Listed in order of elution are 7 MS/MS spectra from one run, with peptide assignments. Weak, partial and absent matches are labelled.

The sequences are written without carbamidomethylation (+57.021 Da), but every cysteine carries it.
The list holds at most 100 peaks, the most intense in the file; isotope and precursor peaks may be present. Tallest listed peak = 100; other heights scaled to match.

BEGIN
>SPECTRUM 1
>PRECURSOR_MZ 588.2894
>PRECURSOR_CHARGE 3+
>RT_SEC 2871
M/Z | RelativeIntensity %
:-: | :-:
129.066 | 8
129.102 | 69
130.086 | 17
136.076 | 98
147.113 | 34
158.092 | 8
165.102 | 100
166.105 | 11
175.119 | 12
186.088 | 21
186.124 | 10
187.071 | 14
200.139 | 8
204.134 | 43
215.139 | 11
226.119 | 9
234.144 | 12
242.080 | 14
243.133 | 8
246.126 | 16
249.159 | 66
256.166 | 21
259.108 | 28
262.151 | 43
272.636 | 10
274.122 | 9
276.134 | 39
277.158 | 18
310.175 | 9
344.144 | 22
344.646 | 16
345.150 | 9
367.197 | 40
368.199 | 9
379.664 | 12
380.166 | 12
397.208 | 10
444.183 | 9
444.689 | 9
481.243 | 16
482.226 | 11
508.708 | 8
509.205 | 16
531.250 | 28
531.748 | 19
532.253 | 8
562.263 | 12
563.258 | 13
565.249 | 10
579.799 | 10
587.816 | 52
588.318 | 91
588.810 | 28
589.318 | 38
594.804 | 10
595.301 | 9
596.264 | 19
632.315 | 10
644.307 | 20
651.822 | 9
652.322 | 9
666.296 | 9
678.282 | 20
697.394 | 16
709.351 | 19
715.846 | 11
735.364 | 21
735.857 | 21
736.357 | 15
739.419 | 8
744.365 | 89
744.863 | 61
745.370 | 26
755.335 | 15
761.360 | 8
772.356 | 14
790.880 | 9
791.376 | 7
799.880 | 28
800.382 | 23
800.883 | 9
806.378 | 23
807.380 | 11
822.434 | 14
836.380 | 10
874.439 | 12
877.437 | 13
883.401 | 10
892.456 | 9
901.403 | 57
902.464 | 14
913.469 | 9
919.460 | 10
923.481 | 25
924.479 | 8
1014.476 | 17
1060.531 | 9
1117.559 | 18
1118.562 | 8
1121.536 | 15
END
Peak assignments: none made
Suggested sequence: none found

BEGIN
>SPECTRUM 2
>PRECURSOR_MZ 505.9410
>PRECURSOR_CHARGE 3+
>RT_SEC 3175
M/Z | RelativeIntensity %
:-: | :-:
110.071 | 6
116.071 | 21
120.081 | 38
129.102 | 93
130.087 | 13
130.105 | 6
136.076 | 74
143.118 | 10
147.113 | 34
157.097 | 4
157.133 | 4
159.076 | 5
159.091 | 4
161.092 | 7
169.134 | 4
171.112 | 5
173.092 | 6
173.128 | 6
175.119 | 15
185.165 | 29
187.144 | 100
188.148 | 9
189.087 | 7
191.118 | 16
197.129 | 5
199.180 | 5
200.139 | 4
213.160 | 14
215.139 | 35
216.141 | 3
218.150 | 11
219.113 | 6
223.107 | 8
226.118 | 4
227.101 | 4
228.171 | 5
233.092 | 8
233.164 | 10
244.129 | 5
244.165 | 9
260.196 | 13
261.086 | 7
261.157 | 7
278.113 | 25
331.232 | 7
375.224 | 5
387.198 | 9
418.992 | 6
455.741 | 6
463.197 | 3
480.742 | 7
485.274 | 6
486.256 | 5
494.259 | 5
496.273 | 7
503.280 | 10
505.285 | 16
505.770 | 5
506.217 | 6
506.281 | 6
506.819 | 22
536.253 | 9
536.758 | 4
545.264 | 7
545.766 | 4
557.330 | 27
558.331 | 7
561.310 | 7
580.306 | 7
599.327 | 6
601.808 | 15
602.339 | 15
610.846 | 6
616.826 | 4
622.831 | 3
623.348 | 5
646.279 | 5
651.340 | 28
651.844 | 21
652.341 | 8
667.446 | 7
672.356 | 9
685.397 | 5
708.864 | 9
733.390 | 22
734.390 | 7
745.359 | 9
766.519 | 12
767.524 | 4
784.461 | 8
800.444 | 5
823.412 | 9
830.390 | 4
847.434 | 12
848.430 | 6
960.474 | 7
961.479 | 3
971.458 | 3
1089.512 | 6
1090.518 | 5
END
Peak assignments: none made
Suggested sequence: unassigned

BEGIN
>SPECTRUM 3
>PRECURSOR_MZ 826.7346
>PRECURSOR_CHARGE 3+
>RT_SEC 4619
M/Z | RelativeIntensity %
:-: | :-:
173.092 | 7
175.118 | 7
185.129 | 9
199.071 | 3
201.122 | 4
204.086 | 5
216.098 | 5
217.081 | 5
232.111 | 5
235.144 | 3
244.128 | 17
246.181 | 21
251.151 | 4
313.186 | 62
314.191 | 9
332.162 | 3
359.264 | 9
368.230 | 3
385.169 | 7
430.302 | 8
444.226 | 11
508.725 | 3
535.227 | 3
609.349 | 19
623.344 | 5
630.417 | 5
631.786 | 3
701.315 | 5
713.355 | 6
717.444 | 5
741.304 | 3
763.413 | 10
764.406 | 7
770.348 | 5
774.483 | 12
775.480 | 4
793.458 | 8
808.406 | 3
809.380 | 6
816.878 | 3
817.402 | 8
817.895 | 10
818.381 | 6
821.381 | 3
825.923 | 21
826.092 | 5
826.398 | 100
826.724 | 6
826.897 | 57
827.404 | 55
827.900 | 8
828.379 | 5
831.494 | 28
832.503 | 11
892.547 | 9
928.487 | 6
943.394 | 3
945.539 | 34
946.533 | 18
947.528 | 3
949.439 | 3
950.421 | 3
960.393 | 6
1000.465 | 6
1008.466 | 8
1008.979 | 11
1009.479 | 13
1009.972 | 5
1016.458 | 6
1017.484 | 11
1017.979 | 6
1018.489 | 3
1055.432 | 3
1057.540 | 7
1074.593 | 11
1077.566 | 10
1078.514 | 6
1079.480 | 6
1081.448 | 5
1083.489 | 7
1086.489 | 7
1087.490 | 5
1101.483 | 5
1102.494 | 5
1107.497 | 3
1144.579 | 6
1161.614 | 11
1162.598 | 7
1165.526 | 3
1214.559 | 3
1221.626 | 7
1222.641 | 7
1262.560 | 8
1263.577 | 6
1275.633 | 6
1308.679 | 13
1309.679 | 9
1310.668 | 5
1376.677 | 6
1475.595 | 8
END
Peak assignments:
| m/z | ion |
|---|---|
| 173.092 | int(TA) |
| 185.129 | b(2) |
| 199.071 | int(SE-H2O) |
| 201.122 | int(SL) |
| 216.098 | int(TN) |
| 217.081 | int(SE) |
| 246.181 | y(2) |
| 313.186 | b(3) |
| 314.191 | b(3) iso1 |
| 359.264 | y(3) |
| 385.169 | int(PTAD) |
| 430.302 | y(4) |
| 444.226 | b(4) |
| 630.417 | y(6) |
| 713.355 | b(7) |
| 717.444 | y(7) |
| 774.483 | y(8) |
| 775.480 | y(8) iso1 |
| 816.878 | y(17)-NH3^2 |
| 826.398 | precursor^3 |
| 828.379 | b(8) |
| 831.494 | y(9) |
| 832.503 | y(9) iso1 |
| 945.539 | y(10) |
| 1008.466 | y(21)-H2O^2 |
| 1008.979 | y(21)-NH3^2 |
| 1009.479 | y(21)-NH3^2 iso1 |
| 1009.972 | y(21)-NH3^2 iso2 |
| 1017.484 | y(21)^2 |
| 1017.979 | y(21)^2 iso1 |
| 1018.489 | y(21)^2 iso2 |
| 1057.540 | y(11)-NH3 |
| 1074.593 | y(11) |
| 1083.489 | b(11)-H2O |
| 1101.483 | b(11) |
| 1102.494 | b(11) iso1 |
| 1144.579 | y(12)-NH3 |
| 1161.614 | y(12) |
| 1275.633 | y(13) |
| 1376.677 | y(14) |
Suggested sequence: IAQMPTADGSETNSENGGSSLAIVK selected as M+1
Conf.: firm, 99%
Formula: C101H169N29O41S

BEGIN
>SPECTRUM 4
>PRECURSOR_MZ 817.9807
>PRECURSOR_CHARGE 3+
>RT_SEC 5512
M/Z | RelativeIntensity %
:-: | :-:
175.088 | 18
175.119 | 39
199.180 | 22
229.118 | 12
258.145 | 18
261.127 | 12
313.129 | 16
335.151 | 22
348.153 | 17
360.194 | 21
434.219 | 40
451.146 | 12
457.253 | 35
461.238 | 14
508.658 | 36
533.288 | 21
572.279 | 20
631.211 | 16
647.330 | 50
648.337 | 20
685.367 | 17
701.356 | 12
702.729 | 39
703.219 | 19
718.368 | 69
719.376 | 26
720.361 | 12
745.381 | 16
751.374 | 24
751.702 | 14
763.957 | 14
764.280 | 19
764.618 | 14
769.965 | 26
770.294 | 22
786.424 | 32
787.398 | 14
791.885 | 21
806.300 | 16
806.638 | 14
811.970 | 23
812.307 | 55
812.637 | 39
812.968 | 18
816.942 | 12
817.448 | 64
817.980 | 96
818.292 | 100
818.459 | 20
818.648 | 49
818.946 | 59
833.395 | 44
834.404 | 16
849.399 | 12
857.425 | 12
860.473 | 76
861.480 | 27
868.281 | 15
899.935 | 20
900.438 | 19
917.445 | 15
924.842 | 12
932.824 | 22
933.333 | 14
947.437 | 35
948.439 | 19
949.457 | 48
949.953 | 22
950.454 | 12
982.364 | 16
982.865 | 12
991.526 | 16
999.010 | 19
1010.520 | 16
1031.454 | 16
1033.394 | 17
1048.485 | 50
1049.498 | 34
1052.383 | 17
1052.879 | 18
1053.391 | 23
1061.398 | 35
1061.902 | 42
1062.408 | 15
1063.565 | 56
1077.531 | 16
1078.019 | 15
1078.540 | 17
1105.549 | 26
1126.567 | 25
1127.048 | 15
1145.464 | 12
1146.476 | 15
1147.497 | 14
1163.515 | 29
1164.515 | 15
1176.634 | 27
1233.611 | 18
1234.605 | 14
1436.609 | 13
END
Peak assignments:
| m/z | ion |
|---|---|
| 175.119 | y(1) |
| 258.145 | int(GTV) |
| 313.129 | b(3)-H2O |
| 335.151 | y(2) |
| 434.219 | y(3) |
| 533.288 | y(4) |
| 647.330 | y(5) |
| 648.337 | y(5) iso1 |
| 718.368 | y(6) |
| 719.376 | y(6) iso1 |
| 769.965 | y(19)^3 |
| 770.294 | y(19)^3 iso1 |
| 811.970 | precursor-H2O^3 |
| 812.307 | precursor-NH3^3 |
| 812.637 | precursor-NH3^3 iso1 |
| 812.968 | precursor-NH3^3 iso2 |
| 817.980 | precursor^3 |
| 833.395 | y(7) |
| 834.404 | y(7) iso1 |
| 932.824 | y(15)^2 |
| 933.333 | y(15)^2 iso1 |
| 947.437 | y(8) |
| 948.439 | y(8) iso1 |
| 982.364 | y(16)^2 |
| 982.865 | y(16)^2 iso1 |
| 1031.454 | y(9)-NH3 |
| 1048.485 | y(9) |
| 1061.398 | y(18)^2 |
| 1061.902 | y(18)^2 iso1 |
| 1062.408 | y(18)^2 iso2 |
| 1146.476 | y(10)-NH3 |
| 1163.515 | y(10) |
| 1164.515 | y(10) iso1 |
Suggested sequence: GSWGTVCDDSWDTNDANVVCR with a calcium ion in place of two protons (+37.947 Da) (unlocalised)
Conf.: good, 90%

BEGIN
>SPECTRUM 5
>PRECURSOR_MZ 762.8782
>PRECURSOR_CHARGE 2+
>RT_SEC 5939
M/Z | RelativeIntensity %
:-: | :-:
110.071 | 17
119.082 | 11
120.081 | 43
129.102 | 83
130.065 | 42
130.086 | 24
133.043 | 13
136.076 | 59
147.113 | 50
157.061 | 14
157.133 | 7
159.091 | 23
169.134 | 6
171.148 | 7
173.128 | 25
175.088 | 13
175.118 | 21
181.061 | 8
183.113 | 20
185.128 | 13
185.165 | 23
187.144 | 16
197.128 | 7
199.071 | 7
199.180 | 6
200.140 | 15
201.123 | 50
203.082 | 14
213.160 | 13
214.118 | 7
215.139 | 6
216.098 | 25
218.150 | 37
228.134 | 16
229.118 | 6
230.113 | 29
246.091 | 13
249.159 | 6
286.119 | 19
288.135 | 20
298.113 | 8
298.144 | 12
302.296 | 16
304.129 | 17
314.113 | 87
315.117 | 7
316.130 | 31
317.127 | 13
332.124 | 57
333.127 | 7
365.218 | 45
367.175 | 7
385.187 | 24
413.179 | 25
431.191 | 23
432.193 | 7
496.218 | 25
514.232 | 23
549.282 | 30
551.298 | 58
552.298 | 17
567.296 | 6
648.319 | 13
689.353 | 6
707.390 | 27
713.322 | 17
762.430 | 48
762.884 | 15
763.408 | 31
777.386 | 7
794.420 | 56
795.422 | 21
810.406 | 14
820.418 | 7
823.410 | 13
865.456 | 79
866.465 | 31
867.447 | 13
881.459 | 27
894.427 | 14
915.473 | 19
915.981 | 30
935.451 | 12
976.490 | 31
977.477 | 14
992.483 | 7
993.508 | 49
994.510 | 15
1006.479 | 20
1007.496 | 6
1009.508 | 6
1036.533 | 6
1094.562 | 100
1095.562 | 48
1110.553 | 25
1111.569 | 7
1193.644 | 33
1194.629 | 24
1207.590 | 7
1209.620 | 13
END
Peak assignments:
| m/z | ion |
|---|---|
| 120.081 | F immonium |
| 129.102 | y(1)-H2O |
| 130.086 | y(1)-NH3 |
| 147.113 | y(1) |
| 159.091 | W immonium |
| 200.140 | y(2)-H2O |
| 201.123 | y(2)-NH3 |
| 216.098 | int(ASG) |
| 218.150 | y(2) |
| 230.113 | int(TQ) |
| 304.129 | a(2) |
| 314.113 | b(2)-H2O |
| 315.117 | b(2)-H2O iso1 |
| 332.124 | b(2) |
| 333.127 | b(2) iso1 |
| 365.218 | y(3) |
| 413.179 | b(3)-H2O |
| 431.191 | b(3) |
| 432.193 | b(3) iso1 |
| 514.232 | b(4)-H2O |
| 551.298 | y(4) |
| 552.298 | y(4) iso1 |
| 689.353 | y(12)-H2O^2 |
| 707.390 | y(6) |
| 713.322 | b(6)-H2O |
| 777.386 | y(7)-NH3 |
| 794.420 | y(7) |
| 795.422 | y(7) iso1 |
| 865.456 | y(8) |
| 866.465 | y(8) iso1 |
| 976.490 | y(9)-NH3 |
| 993.508 | y(9) |
| 994.510 | y(9) iso1 |
| 1094.562 | y(10) |
| 1095.562 | y(10) iso1 |
Suggested sequence: EW(+15.99)VTQASGVWFAK
Conf.: fair, 75%

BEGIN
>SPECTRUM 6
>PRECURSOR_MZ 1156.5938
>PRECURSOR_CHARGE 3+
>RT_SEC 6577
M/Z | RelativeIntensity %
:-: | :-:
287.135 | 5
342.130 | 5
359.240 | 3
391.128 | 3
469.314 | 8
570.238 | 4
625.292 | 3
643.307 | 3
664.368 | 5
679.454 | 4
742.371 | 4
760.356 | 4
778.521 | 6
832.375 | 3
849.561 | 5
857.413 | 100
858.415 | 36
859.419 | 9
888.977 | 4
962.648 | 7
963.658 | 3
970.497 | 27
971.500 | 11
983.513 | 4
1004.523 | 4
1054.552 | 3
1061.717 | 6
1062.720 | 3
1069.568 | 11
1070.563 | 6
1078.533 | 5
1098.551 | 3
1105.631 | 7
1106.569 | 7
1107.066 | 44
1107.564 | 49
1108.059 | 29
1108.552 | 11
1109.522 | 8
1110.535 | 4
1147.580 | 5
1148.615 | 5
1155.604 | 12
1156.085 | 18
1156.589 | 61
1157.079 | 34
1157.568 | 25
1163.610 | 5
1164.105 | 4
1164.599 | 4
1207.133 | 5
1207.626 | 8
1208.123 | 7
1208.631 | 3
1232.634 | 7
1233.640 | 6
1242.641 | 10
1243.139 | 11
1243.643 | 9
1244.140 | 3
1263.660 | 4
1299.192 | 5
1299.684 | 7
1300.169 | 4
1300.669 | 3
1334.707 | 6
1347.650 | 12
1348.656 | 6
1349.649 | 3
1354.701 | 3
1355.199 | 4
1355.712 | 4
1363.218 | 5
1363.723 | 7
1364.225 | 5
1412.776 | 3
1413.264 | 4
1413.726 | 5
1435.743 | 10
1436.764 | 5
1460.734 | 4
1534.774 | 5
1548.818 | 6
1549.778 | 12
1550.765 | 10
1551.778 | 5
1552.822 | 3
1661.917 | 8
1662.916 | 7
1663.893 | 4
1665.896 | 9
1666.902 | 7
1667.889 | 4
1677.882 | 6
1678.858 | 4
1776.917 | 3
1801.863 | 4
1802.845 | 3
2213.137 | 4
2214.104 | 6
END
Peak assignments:
| m/z | ion |
|---|---|
| 287.135 | b(3) |
| 625.292 | b(7)-H2O |
| 643.307 | b(7) |
| 742.371 | b(8) |
| 983.513 | b(10) |
| 1054.552 | b(11) |
| 1107.066 | y(20)^2 |
| 1107.564 | y(20)^2 iso1 |
| 1108.059 | y(20)^2 iso2 |
| 1108.552 | y(20)^2 iso3 |
| 1109.522 | y(9) |
| 1110.535 | y(9) iso1 |
| 1163.610 | y(21)^2 |
| 1164.105 | y(21)^2 iso1 |
| 1164.599 | y(21)^2 iso2 |
| 1207.133 | y(22)^2 |
| 1207.626 | y(22)^2 iso1 |
| 1208.123 | y(22)^2 iso2 |
| 1208.631 | y(22)^2 iso3 |
| 1242.641 | y(23)^2 |
| 1243.139 | y(23)^2 iso1 |
| 1243.643 | y(23)^2 iso2 |
| 1244.140 | y(23)^2 iso3 |
| 1299.192 | y(24)^2 |
| 1299.684 | y(24)^2 iso1 |
| 1334.707 | b(14)-NH3 |
| 1354.701 | y(25)-NH3^2 |
| 1355.199 | y(25)-NH3^2 iso1 |
| 1355.712 | y(25)-NH3^2 iso2 |
| 1363.218 | y(25)^2 |
| 1363.723 | y(25)^2 iso1 |
| 1364.225 | y(25)^2 iso2 |
| 1549.778 | y(13) |
| 2213.137 | y(20) |
Suggested sequence: SAQLGDAVQLASLPPAGDILPNKTPCYITGWGR selected as M+1
Conf.: good, 90%
Formula: C154H244N42O47S

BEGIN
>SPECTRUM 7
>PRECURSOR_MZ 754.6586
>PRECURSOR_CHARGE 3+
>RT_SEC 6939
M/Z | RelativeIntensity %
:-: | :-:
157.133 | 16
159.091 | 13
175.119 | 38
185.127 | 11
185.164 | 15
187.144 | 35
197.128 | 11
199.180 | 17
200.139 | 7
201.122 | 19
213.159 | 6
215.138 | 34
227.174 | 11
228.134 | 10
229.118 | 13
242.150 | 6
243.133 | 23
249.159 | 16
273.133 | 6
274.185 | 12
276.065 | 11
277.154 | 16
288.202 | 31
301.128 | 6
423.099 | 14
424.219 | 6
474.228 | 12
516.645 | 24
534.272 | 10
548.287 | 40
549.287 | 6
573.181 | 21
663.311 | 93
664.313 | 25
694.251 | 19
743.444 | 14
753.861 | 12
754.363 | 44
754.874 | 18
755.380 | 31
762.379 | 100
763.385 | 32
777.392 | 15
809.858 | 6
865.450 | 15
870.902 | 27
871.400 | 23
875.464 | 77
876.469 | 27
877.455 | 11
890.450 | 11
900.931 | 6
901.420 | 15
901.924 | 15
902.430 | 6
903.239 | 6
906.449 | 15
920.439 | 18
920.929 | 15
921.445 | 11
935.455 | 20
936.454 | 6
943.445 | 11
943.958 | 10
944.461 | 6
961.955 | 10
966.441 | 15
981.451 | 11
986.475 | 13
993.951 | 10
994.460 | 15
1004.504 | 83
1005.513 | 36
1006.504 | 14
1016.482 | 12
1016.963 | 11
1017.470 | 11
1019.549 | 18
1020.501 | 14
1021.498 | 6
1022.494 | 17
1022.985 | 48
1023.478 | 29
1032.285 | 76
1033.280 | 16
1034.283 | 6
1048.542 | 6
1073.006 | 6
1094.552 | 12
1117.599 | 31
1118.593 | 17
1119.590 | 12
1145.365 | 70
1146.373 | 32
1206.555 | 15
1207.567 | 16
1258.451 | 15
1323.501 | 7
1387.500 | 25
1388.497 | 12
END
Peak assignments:
| m/z | ion |
|---|---|
| 175.119 | y(1) |
| 185.164 | int(LV-CO) |
| 199.180 | int(LL-CO) |
| 201.122 | int(VE-CO) |
| 213.159 | int(LV) |
| 215.138 | int(EL-CO) |
| 227.174 | int(LL) |
| 229.118 | int(VE) |
| 243.133 | int(EL) |
| 274.185 | y(2) |
| 276.065 | b(2) |
| 423.099 | b(3) |
| 534.272 | y(4) |
| 663.311 | y(5) |
| 664.313 | y(5) iso1 |
| 762.379 | y(6) |
| 763.385 | y(6) iso1 |
| 870.902 | y(14)^2 |
| 871.400 | y(14)^2 iso1 |
| 875.464 | y(7) |
| 876.469 | y(7) iso1 |
| 903.239 | b(7) |
| 920.439 | y(15)^2 |
| 961.955 | y(16)-CH4SO^2 |
| 993.951 | y(16)^2 |
| 994.460 | y(16)^2 iso1 |
| 1004.504 | y(8) |
| 1005.513 | y(8) iso1 |
| 1032.285 | b(8) |
| 1033.280 | b(8) iso1 |
| 1034.283 | b(8) iso2 |
| 1117.599 | y(9) |
| 1118.593 | y(9) iso1 |
| 1119.590 | y(9) iso2 |
| 1145.365 | b(9) |
| 1146.373 | b(9) iso1 |
| 1258.451 | b(10) |
| 1323.501 | b(11)-CH4SO |
| 1387.500 | b(11) |
| 1388.497 | b(11) iso1 |
Suggested sequence: CDM(+15.99)VDDEELLELVEMEVR and a sodium ion in place of a proton (+21.982 Da), position not fixed by the fragments
Conf.: good, 90%

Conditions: Proteolysis: trypsin.